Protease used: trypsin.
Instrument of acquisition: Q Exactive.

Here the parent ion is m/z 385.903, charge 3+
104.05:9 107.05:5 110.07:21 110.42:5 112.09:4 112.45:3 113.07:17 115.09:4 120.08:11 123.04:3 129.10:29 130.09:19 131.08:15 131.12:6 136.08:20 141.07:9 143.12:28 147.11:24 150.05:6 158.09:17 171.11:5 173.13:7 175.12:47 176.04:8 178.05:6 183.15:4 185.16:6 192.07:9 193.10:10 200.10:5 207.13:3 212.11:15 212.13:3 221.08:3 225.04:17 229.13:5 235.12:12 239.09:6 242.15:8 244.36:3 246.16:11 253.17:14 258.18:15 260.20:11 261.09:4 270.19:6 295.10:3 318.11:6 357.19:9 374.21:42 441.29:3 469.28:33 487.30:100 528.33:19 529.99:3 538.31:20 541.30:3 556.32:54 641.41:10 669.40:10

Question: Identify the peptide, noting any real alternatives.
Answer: LRAQSILQAR
P(correct): 99%

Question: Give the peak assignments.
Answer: y4 (487.30); b5 (556.32); y1 (175.12); y3 (374.21); b5-18 (538.31); a5 (528.33); y1-17 (158.09); b2-17 (253.17); y2 (246.16); a6 (641.41); b6 (669.40); y3-17 (357.19); LQ internal (242.15); b2 (270.19); AQ internal (200.10); y2-17 (229.13); Imm-R-17 (112.09)

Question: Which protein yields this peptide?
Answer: Thioredoxin reductase (trxB, P80880), residues 180 to 189.

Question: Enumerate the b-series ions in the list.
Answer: b2, b5 and b6.

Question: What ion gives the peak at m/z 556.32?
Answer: That peak, m/z 556.32, is b5: the first 5 residues (LRAQS), charge 1+.

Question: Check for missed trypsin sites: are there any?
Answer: 1, on the C-terminal side of R2.